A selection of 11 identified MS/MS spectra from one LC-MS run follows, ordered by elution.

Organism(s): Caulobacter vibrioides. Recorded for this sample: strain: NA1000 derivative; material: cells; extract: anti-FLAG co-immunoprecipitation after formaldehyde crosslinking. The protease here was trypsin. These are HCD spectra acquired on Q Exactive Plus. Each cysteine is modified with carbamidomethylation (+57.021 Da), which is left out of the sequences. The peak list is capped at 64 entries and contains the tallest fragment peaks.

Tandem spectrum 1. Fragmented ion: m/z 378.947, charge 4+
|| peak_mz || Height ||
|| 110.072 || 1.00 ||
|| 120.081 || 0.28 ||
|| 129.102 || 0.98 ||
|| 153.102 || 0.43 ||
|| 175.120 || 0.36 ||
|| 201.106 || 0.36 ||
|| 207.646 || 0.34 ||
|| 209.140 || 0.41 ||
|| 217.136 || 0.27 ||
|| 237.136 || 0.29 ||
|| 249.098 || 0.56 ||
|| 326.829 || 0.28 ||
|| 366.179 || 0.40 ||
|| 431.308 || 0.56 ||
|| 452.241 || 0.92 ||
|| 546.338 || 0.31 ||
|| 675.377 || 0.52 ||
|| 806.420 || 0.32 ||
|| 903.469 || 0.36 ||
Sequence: MIEHVPMEDKRK (confidence 0.90)
Mods: none
Bonds covered: 5 of 11
Organism: Caulobacter vibrioides
Fragment annotation: 110.07 [immonium H] | 129.10 [y1-H2O] | 207.65 [y3-NH3++] | 209.14 [int(HV-CO)] | 217.14 [a2] | 237.14 [int(HV)] | 366.18 [int(EHV)] | 431.31 [y3] | 452.24 [y7++] | 546.34 [y4] | 675.38 [y5] | 806.42 [y6] | 903.47 [y7]

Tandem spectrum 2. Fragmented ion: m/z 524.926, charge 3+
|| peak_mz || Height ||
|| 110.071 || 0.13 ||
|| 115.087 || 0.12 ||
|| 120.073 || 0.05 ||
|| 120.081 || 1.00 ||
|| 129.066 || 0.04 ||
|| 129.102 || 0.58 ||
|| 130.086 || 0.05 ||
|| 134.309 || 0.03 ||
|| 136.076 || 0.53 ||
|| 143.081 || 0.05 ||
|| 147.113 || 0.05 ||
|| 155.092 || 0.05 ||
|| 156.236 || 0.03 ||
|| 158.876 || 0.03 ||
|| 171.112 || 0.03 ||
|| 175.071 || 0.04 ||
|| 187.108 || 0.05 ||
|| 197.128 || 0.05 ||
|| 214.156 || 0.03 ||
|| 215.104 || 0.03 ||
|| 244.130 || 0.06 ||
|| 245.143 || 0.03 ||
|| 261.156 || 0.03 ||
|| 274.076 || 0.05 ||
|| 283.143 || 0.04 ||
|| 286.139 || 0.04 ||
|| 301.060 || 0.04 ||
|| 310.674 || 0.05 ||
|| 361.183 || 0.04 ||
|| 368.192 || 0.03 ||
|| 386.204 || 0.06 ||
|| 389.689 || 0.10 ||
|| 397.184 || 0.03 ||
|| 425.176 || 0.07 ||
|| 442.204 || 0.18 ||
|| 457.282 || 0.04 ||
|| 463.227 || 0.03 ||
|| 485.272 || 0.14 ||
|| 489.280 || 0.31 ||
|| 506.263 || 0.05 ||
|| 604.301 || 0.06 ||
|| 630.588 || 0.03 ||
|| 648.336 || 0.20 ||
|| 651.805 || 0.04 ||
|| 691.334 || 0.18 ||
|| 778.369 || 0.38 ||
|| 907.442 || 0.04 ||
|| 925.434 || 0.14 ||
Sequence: AAKDVYFSSDARDK (confidence 0.99)
Mods: none
Bonds covered: 10 of 13
Organism: Caulobacter vibrioides
Fragment annotation: 115.09 [a2] | 120.08 [immonium F] | 129.10 [y1-H2O] | 130.09 [y1-NH3] | 136.08 [immonium Y] | 143.08 [b2] | 147.11 [y1] | 175.07 [int(SS)] | 187.11 [int(DV-CO)] | 215.10 [int(DV)] | 244.13 [y2-H2O] | 245.14 [y4++] | 368.19 [b4-H2O] | 386.20 [b4] | 389.69 [y7++] | 463.23 [y8++] | 485.27 [b5] | 489.28 [y4] | 506.26 [int(KDVY)] | 604.30 [y5] | 648.34 [b6] | 651.81 [y11++] | 691.33 [y6] | 778.37 [y7] | 925.43 [y8]

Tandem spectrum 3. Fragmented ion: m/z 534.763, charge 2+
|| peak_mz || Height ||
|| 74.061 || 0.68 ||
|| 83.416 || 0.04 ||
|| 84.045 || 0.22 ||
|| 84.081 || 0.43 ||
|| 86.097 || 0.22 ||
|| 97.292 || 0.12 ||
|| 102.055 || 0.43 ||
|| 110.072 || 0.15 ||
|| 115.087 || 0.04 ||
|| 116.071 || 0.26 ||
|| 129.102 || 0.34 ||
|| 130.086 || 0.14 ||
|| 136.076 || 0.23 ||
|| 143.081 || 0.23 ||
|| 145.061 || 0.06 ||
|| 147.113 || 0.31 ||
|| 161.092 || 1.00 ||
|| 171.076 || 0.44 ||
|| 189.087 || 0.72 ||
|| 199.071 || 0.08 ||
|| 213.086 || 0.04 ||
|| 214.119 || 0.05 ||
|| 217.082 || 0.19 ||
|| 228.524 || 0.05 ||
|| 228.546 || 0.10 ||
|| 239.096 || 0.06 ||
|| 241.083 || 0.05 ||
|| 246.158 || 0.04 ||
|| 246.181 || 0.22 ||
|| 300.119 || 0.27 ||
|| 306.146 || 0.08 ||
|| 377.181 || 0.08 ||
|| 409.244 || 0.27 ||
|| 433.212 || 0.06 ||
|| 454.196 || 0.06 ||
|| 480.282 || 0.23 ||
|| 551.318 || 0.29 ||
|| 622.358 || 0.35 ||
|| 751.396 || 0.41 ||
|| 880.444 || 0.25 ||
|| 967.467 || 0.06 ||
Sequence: TSEEAAAYVK (confidence 0.99)
Mods: none
Bonds covered: 9 of 9
Organism: Caulobacter vibrioides
Fragment annotation: 74.06 [a1] | 84.05 [immonium E-H2O] | 84.08 [immonium K-NH3] | 102.06 [immonium E] | 115.09 [int(AA-CO)] | 129.10 [y1-H2O] | 130.09 [y1-NH3] | 136.08 [immonium Y] | 143.08 [int(AA)] | 147.11 [y1] | 161.09 [a2] | 171.08 [b2-H2O] | 189.09 [b2] | 199.07 [int(SE-H2O)] | 214.12 [int(AAA)] | 217.08 [int(SE)] | 246.18 [y2] | 300.12 [b3-H2O] | 306.15 [int(AAY)] | 377.18 [int(AAAY)] | 409.24 [y3] | 480.28 [y4] | 551.32 [y5] | 622.36 [y6] | 751.40 [y7] | 880.44 [y8] | 967.47 [y9]

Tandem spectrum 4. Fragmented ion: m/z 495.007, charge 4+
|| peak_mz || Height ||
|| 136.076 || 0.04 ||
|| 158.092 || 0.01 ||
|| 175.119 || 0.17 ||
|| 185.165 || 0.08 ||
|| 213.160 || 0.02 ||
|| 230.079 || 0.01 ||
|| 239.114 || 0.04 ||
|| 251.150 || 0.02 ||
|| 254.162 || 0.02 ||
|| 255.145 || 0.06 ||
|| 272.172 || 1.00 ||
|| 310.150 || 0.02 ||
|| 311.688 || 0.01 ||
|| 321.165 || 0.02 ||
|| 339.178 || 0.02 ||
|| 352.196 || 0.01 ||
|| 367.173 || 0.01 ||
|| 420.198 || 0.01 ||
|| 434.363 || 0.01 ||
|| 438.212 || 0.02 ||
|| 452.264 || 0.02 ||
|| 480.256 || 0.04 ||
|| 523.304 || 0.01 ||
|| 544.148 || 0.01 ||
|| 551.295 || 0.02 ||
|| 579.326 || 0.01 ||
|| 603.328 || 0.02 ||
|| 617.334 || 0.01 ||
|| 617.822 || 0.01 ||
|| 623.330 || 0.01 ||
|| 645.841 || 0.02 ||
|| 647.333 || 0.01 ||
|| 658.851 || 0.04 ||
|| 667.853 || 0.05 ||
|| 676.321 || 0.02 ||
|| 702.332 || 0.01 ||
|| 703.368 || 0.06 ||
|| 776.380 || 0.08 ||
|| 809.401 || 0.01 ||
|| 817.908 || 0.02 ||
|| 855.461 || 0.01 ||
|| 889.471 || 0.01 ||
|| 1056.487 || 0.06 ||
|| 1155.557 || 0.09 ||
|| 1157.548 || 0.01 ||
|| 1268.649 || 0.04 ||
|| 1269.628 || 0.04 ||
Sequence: AGATHLVCGRPITAANDPR (confidence 0.90)
Mods: only the fixed ones
Bonds covered: 8 of 18
Organism: Caulobacter vibrioides
Fragment annotation: 158.09 [y1-NH3] | 175.12 [y1] | 185.17 [int(LV-CO)] | 213.16 [int(LV)] | 230.08 [int(ND)] | 239.11 [int(TH)] | 251.15 [int(HL)] | 254.16 [y2-H2O] | 255.15 [y2-NH3] | 272.17 [y2] | 310.15 [int(ATH)] | 352.20 [int(THL)] | 367.17 [int(GATH)] | 420.20 [b5-H2O] | 438.21 [b5] | 551.30 [b6] | 617.33 [b12++] | 658.85 [b13-H2O++] | 667.85 [b13++] | 703.37 [b14++] | 889.47 [y16++]

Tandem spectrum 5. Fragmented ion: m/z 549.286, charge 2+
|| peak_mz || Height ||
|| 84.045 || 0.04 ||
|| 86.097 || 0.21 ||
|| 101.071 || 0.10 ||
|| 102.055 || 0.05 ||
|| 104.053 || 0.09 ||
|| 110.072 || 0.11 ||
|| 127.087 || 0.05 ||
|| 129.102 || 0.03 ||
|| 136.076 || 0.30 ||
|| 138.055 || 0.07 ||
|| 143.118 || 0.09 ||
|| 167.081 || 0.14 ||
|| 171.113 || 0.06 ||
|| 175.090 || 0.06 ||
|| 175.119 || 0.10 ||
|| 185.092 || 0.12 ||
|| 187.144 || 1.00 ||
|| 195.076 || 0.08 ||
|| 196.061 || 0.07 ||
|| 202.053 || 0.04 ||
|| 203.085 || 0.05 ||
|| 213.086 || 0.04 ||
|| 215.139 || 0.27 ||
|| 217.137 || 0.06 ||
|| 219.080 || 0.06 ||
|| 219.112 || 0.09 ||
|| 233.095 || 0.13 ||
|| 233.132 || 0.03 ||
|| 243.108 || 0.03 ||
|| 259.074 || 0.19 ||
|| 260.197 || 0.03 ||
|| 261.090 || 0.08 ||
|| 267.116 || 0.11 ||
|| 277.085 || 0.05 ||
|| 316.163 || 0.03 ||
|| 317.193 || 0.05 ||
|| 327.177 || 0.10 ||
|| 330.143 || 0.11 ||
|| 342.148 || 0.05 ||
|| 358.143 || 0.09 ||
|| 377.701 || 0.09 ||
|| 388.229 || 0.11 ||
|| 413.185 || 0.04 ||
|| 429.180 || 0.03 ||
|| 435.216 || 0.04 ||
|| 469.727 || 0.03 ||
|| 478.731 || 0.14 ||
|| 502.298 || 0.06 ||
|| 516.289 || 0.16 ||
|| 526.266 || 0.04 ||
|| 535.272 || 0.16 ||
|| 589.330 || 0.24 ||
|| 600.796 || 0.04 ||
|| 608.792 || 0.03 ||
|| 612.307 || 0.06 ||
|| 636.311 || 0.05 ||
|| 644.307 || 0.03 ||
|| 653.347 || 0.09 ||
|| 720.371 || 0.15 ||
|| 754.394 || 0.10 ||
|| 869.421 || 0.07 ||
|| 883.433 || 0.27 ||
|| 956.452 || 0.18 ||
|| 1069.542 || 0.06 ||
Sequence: TLYMSGGQIK (confidence 0.99)
Mods: none
Bonds covered: 5 of 9
Organism: Caulobacter vibrioides
Fragment annotation: 84.05 [immonium Q-NH3] | 86.10 [immonium L/I] | 101.07 [immonium Q] | 104.05 [immonium M] | 129.10 [y1-H2O] | 136.08 [immonium Y] | 187.14 [a2] | 215.14 [b2] | 243.11 [int(GGQ)] | 260.20 [y2] | 330.14 [int(SGGQ)] | 502.30 [y5] | 589.33 [y6] | 720.37 [y7] | 883.43 [y8]
Apparently also in the isolation window: EM[+15.9949]VAMLSDTHQAAAR, charge 3, m/z 549.59; its peaks: 175.12 [y1] | 277.09 [b2] | 317.19 [y3] | 388.23 [y4] | 516.29 [y5] | 653.35 [y6] | 754.39 [y7] | 869.42 [y8] | 956.45 [y9] | 1069.54 [y10]

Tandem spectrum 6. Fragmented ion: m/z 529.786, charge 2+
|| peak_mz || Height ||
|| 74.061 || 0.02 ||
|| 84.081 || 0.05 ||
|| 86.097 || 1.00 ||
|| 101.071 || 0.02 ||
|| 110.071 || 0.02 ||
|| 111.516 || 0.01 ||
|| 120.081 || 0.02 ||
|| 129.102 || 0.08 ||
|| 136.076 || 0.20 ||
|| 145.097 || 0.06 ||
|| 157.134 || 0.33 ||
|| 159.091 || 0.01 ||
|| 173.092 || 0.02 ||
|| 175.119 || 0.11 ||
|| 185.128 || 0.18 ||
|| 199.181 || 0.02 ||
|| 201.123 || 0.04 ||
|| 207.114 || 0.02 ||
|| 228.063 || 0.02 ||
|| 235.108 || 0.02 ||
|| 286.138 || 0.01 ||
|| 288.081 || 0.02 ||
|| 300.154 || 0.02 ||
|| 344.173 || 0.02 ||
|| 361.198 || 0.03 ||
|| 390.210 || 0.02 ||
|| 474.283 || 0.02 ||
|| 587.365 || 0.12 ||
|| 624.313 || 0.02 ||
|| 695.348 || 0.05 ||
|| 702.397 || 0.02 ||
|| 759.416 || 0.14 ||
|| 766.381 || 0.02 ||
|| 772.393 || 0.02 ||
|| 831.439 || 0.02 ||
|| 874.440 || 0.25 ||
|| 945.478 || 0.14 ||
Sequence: LADGDLIWR (confidence 0.99)
Mods: none
Bonds covered: 8 of 8
Organism: Caulobacter vibrioides
Fragment annotation: 86.10 [immonium L/I] | 157.13 [a2] | 159.09 [immonium W] | 175.12 [y1] | 185.13 [b2] | 286.14 [int(GDL)] | 288.08 [int(DGD)] | 300.15 [b3] | 344.17 [y2-NH3] | 361.20 [y2] | 474.28 [y3] | 587.37 [y4] | 702.40 [y5] | 759.42 [y6] | 874.44 [y7] | 945.48 [y8]

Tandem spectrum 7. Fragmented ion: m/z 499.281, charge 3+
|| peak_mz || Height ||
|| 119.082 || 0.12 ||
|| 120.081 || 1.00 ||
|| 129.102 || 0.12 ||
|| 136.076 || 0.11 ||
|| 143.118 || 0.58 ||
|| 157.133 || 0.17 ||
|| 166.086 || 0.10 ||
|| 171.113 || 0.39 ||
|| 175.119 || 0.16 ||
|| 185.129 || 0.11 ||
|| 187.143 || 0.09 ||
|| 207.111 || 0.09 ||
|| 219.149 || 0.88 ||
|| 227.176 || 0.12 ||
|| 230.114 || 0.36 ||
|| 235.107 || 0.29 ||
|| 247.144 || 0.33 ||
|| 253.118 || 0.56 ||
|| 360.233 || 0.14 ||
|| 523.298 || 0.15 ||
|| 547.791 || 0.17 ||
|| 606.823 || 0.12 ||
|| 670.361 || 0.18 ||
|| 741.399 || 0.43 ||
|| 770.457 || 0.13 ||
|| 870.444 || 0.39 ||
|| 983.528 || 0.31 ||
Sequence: VALTQLEAFYGKR (confidence 0.99)
Mods: none
Bonds covered: 9 of 12
Organism: Caulobacter vibrioides
Fragment annotation: 120.08 [immonium F] | 136.08 [immonium Y] | 143.12 [a2] | 157.13 [int(AL-CO)] | 171.11 [b2] | 175.12 [y1] | 185.13 [int(AL)] | 230.11 [int(TQ)] | 360.23 [y3] | 523.30 [y4] | 547.79 [y9-NH3++] | 606.82 [y10++] | 670.36 [y5] | 741.40 [y6] | 870.44 [y7] | 983.53 [y8]

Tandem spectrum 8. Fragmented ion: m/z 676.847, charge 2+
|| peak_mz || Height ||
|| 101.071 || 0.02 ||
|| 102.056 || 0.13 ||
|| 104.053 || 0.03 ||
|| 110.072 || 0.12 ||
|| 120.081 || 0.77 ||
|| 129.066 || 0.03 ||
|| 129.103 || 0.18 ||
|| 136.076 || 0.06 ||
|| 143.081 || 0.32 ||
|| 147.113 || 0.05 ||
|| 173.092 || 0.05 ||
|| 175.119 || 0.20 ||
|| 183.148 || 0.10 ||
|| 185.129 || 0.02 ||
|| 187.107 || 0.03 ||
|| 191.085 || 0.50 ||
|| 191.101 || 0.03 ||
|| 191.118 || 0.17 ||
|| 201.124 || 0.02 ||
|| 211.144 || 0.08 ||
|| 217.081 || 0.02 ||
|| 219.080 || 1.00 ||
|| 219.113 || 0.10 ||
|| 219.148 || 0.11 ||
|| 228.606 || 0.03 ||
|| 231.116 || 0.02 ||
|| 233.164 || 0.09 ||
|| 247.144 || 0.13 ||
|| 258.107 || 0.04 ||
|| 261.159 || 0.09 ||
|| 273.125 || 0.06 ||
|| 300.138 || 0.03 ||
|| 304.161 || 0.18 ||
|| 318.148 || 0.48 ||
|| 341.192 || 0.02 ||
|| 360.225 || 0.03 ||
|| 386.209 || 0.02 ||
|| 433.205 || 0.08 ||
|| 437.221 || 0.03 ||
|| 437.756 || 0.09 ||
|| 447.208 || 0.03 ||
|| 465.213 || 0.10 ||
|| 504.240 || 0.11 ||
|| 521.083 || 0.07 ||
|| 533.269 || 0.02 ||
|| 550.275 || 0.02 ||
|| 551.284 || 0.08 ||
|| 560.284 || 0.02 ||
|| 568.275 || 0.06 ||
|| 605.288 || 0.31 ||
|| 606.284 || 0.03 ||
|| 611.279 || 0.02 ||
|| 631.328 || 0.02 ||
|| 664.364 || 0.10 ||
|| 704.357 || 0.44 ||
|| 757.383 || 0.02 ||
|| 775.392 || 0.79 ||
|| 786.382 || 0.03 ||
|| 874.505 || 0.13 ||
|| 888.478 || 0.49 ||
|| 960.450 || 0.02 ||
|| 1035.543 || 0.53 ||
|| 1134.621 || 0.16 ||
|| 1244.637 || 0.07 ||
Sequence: SMVFLAVTAEER (confidence 0.99)
Mods: none
Bonds covered: 10 of 11
Organism: Caulobacter vibrioides
Fragment annotation: 102.06 [immonium E] | 104.05 [immonium M] | 120.08 [immonium F] | 173.09 [int(TA)] | 175.12 [y1] | 185.13 [int(LA)] | 191.09 [a2] | 201.12 [int(VT)] | 219.08 [b2] | 219.15 [int(VF-CO)] | 231.12 [int(MV)] | 233.16 [int(FL-CO)] | 247.14 [int(VF)] | 261.16 [int(FL)] | 300.14 [b3-H2O] | 304.16 [y2] | 318.15 [b3] | 360.23 [int(VFL)] | 433.21 [y3] | 437.22 [a4] | 447.21 [b4-H2O] | 465.21 [b4] | 504.24 [y4] | 560.28 [b5-H2O] | 605.29 [y5] | 631.33 [b6-H2O] | 704.36 [y6] | 757.38 [y7-H2O] | 775.39 [y7] | 888.48 [y8] | 1035.54 [y9] | 1134.62 [y10]

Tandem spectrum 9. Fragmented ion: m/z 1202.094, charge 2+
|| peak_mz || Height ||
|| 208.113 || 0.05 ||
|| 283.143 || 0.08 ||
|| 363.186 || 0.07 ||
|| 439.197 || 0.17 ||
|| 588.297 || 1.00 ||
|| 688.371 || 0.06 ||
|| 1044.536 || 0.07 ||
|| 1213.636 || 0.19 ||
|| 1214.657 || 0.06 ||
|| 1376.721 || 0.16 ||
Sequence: FYQASTSELYGLVQEVPQSEK (confidence 0.90)
Mods: none
Bonds covered: 4 of 20
Organism: Caulobacter vibrioides
Fragment annotation: 283.14 [a2] | 363.19 [y3] | 439.20 [b3] | 588.30 [y5] | 1213.64 [y11]

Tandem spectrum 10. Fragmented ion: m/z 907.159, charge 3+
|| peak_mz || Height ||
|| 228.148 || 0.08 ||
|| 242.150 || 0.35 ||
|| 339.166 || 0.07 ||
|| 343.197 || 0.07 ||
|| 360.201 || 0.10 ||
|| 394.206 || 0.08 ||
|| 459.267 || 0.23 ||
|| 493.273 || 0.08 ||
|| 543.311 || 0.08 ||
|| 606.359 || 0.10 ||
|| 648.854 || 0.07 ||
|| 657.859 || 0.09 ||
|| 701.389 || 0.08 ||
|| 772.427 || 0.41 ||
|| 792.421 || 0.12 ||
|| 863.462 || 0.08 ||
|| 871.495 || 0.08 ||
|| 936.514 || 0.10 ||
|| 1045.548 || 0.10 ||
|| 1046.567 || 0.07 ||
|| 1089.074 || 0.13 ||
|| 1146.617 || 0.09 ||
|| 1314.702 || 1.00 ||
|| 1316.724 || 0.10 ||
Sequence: LQTLSPPAQVIGEAPATSSVAEIVGGAR (confidence 0.90)
Mods: none
Bonds covered: 12 of 27
Organism: Caulobacter vibrioides
Fragment annotation: 242.15 [b2] | 343.20 [b3] | 360.20 [y4] | 394.21 [int(PPAQ)] | 459.27 [y5] | 493.27 [int(PPAQV)] | 543.31 [b5] | 606.36 [int(PPAQVI)] | 648.85 [y14-H2O++] | 657.86 [y14++] | 701.39 [y7] | 772.43 [y8] | 871.50 [y9] | 936.51 [b9] | 1045.55 [y11] | 1089.07 [y23++] | 1146.62 [y12] | 1314.70 [y14] | 1316.72 [b13-H2O]

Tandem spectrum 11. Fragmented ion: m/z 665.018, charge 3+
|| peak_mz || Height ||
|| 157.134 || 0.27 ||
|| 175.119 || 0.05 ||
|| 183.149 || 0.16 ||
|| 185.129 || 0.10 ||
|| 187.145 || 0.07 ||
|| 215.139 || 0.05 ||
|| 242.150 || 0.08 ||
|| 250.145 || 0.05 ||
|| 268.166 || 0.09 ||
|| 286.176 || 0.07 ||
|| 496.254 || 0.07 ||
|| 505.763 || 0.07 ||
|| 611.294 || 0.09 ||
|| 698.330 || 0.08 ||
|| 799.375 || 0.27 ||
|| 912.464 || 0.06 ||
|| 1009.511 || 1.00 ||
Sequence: ALTLADGTQLPLTSWSYR (confidence 0.90)
Mods: none
Bonds covered: 8 of 17
Organism: Caulobacter vibrioides
Fragment annotation: 157.13 [a2] | 175.12 [y1] | 185.13 [b2] | 187.15 [int(LT-CO)] | 215.14 [int(LT)] | 242.15 [int(QL)] | 268.17 [b3-H2O] | 286.18 [b3] | 496.25 [y8-H2O++] | 611.29 [y4] | 698.33 [y5] | 799.38 [y6] | 912.46 [y7] | 1009.51 [y8]